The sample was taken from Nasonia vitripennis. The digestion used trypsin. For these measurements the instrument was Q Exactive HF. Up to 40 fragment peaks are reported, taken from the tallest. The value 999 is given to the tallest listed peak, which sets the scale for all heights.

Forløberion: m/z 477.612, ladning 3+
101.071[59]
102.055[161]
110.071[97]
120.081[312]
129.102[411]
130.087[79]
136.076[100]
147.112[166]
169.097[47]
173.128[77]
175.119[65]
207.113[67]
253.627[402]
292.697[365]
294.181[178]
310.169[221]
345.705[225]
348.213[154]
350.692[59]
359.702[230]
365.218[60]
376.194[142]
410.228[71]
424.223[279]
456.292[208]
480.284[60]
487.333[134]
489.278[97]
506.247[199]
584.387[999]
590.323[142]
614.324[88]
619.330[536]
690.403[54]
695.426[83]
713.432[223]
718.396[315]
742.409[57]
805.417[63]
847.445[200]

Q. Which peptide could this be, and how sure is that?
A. {"HRPDLVEPALRK": "high"}

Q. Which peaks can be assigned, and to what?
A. 102.06 is immonium E, 110.07 is immonium H, 129.10 is y1-H2O, 130.09 is y1-NH3, 147.11 is y1, 169.10 is internal PA, 253.63 is b4^2, 292.70 is y5^2, 310.17 is b5^2, 348.21 is y6-H2O^2, 359.70 is b6^2, 424.22 is b7^2, 487.33 is y4, 506.25 is b4, 584.39 is y5, 619.33 is b5, 690.40 is a6, 713.43 is y6, 718.40 is b6, 847.45 is b7
Probable second peptide in the scan: FSQTIGGSR (2+, m/z 476.75): 175.12 is y1, 376.19 is y4, 489.28 is y5, 590.32 is y6, 805.42 is y8